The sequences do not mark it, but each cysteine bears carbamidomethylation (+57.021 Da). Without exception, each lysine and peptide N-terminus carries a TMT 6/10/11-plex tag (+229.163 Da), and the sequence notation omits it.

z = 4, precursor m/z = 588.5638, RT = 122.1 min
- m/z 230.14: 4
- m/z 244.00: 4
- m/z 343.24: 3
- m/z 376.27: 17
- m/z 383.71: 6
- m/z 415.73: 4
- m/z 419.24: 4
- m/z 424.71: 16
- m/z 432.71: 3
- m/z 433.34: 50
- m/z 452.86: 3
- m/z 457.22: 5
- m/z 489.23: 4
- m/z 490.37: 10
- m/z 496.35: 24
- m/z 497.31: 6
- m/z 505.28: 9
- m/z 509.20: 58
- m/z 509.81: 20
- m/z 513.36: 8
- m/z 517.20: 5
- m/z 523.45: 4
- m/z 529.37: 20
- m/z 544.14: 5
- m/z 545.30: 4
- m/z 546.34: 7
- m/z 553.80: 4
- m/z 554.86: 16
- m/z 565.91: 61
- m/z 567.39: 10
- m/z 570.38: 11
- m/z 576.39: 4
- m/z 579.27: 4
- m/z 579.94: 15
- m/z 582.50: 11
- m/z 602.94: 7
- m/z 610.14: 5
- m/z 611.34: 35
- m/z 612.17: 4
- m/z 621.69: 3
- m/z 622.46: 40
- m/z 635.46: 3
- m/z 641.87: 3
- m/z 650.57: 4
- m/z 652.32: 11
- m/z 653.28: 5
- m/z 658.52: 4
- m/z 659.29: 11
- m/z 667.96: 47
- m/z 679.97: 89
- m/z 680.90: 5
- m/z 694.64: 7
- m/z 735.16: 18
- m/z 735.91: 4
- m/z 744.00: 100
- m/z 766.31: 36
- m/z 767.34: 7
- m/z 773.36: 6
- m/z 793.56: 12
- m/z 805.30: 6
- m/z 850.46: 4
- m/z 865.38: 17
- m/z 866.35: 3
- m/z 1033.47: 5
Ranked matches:
1. STSFNVQDLLPDHEYK (prob. 99%)
Mods: only the fixed ones
Calculated mass: 2350.2211 Da
Matched intensity: 72%
Protein match: Myosin light chain kinase, smooth muscle (MYLK, Q15746)
Measured neutral mass: 2350.226 Da
Order not shown by the fragments: S1-S3, P11-D12, H13-Y15
Annotation:
- y10^2, 744.00
- y9^2, 679.97
- y7^2, 565.91
- y6^2, 509.20
- b6^2, 433.34
- b10^2, 667.96
- y8^2, 622.46
- b5, 766.31
- b9^2, 611.34
- y10^3, 496.35
- y11^3, 529.37
- y1, 376.27
- b6, 865.38
- b8^2, 554.86
- y11^2, 793.56
- b4, 652.32
- y12^3, 567.39
- b3, 505.28
- b5 iso1, 767.34
- y4, 805.30
- b4 iso1, 653.28
- y12^2, 850.46
- b6 iso1, 866.35

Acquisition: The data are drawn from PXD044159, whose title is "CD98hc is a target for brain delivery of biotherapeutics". The sample comes from Homo sapiens. Peptides were produced with trypsin as the protease. Acquisition details: instrument Orbitrap Fusion, fragmentation CID. The fragment scans are low resolution (about ±0.5 m/z).